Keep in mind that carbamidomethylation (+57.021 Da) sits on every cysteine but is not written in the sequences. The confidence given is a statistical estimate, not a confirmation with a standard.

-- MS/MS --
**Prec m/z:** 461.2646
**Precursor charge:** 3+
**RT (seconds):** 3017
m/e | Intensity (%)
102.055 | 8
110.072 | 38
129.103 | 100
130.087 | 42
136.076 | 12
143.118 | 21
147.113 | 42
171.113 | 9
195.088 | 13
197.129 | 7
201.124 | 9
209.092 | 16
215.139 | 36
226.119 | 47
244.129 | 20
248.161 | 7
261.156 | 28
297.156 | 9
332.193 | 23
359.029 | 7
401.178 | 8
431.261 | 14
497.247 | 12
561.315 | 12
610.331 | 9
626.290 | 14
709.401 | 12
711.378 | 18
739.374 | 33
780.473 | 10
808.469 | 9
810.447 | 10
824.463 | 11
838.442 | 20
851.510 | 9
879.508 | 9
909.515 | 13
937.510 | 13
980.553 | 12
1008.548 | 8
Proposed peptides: {"LEDRPQIVVANK": "high, 90%"}
Modifications: none
Formula: C60H104N18O19
Precursor error: -0.4 ppm
Bonds covered: 5 of 11
Species: Staphylococcus aureus
Neutral mass: 1380.772 Da
Order not shown by the fragments: L1-Q6, I7-V8
Fragment matches: 102.055 [imm E], 129.103 [y1-H2O], 130.087 [y1-NH3], 147.113 [y1], 215.139 [a2], 244.129 [y2-NH3], 261.156 [y2], 297.156 [b5-H2O 2+], 332.193 [y3], 401.178 [int(EDR)], 431.261 [y4], 497.247 [int(DRPQ)], 561.315 [b10 2+], 711.378 [a6], 739.374 [b6]

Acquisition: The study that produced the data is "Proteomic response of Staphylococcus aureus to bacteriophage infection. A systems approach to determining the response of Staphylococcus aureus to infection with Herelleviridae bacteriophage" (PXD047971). This sample is of Staphylococcus aureus origin. Cells were lysed with lysostaphin and deoxycholate, reduced with TCEP, alkylated with chloroacetamide, precipitated with chloroform-methanol, digested with trypsin and desalted on C18. Analysis was by nanoLC reversed-phase C18 on a Q Exactive HF-X with nano-ESI. The sample: strain: SA191REV (sequence type 239); material: cells; medium: LB. Peptides were produced with trypsin as the protease.